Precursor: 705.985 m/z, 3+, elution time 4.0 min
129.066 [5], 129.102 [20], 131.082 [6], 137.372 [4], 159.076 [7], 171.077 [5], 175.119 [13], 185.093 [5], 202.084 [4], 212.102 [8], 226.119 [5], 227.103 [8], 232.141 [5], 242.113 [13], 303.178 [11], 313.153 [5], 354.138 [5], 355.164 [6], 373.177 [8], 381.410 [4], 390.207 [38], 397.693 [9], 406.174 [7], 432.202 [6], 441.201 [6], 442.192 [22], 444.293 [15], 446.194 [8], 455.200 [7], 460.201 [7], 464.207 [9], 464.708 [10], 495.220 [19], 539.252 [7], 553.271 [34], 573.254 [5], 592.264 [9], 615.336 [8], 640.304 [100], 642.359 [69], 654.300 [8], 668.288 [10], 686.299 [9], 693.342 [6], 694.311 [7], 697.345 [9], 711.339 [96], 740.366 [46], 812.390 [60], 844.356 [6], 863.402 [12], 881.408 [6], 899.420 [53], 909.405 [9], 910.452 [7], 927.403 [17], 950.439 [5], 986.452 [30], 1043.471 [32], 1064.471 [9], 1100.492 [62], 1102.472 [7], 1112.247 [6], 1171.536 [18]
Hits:
* EDKSPETGTAGGSSTASYSAGR (99%)
Monoisotopic mass: 2114.9352 Da | Matched intensity: 68% | Bond coverage: 17 of 21 | Observed mass: 2114.933 Da | Residues the ladder does not order: E1-K3, P5-E6, T7-G8
Fragment assignments:
129.066 [5] = int AG, 129.102 [20] = ?, 131.082 [6] = int TG-CO, 137.372 [4] = ?, 159.076 [7] = int TG, 171.077 [5] = ?, 175.119 [13] = y1, 185.093 [5] = int SP, 202.084 [4] = int GGS, 212.102 [8] = ?, 226.119 [5] = ?, 227.103 [8] = int PE, 232.141 [5] = y2, 242.113 [13] = ?, 303.178 [11] = y3, 313.153 [5] = ?, 354.138 [5] = ?, 355.164 [6] = b3-H2O, 373.177 [8] = b3, 381.410 [4] = ?, 390.207 [38] = y4, 397.693 [9] = y8-H2O++, 406.174 [7] = ?, 432.202 [6] = ?, 441.201 [6] = y9-H2O++, 442.192 [22] = b4-H2O, 444.293 [15] = ?, 446.194 [8] = ?, 455.200 [7] = ?, 460.201 [7] = b4, 464.207 [9] = b9-H2O++, 464.708 [10] = b9-H2O++ 13C, 495.220 [19] = ?, 539.252 [7] = b5-H2O, 553.271 [34] = y5, 573.254 [5] = ?, 592.264 [9] = ?, 615.336 [8] = ?, 640.304 [100] = y6, 642.359 [69] = ?, 654.300 [8] = ?, 668.288 [10] = b6-H2O, 686.299 [9] = b6, 693.342 [6] = y7-H2O, 694.311 [7] = y7-NH3, 697.345 [9] = ?, 711.339 [96] = y7, 740.366 [46] = ?, 812.390 [60] = y8, 844.356 [6] = b8, 863.402 [12] = ?, 881.408 [6] = y9-H2O, 899.420 [53] = y9, 909.405 [9] = ?, 910.452 [7] = ?, 927.403 [17] = b9-H2O, 950.439 [5] = ?, 986.452 [30] = y10, 1043.471 [32] = y11, 1064.471 [9] = ?, 1100.492 [62] = y12, 1102.472 [7] = ?, 1112.247 [6] = ?, 1171.536 [18] = y13

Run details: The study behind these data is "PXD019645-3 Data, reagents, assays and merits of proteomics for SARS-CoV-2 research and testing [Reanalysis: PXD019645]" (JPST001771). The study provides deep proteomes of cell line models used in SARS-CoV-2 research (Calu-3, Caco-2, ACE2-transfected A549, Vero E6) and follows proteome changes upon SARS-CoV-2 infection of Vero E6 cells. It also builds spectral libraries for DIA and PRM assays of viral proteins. Cleaved with trypsin. The instrument used was Orbitrap Fusion Lumos.